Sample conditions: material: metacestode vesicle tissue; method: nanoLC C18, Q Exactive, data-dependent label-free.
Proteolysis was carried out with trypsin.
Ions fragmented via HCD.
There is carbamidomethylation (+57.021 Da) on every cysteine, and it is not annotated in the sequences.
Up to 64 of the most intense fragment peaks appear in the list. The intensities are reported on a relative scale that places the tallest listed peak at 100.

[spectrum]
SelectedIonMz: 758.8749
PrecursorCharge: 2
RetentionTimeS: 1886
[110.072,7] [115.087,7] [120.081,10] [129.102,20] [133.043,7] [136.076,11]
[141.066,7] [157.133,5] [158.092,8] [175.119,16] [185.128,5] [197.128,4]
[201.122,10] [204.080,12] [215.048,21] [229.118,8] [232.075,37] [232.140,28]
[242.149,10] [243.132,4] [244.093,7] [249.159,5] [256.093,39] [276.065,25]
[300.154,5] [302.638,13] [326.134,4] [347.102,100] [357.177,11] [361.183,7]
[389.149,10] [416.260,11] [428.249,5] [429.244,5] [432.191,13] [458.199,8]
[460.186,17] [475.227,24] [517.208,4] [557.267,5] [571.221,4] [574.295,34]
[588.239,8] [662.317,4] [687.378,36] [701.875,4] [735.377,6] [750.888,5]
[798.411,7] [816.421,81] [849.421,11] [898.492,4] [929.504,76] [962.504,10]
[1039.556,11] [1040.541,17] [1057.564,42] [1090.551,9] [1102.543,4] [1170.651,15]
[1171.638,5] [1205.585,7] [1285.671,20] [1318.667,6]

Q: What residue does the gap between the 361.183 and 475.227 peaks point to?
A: A difference of 114.044 is observed; it matches asparagine (N), residue mass 114.043.

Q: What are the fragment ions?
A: b3 347.10; y7 816.42; y8 929.50; y9 1057.56; b2 232.08; y6 687.38; y5 574.30; y2 232.14; internal-CD 276.07; y4 475.23; y11 1285.67; b4 460.19; y9-NH3 1040.54; y1 175.12; y10 1170.65; a4 432.19; a2 204.08; y9-H2O 1039.56; internal-DLQ 357.18; internal-CDL 389.15; internal-DL-CO 201.12; internal-LQ 242.15; internal-DL 229.12; b5 588.24; y1-NH3 158.09; y4-NH3 458.20; y3 361.18; immonium C(cam) 133.04; internal-NE 244.09; y7-H2O 798.41; y5-NH3 557.27; b5-NH3 571.22; internal-IE 243.13; internal-CDLQ 517.21

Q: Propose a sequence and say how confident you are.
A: ACDLQIEIVNEGR
Estimated probability: 0.99

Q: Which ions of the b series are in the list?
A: b2, b3, b4 and b5.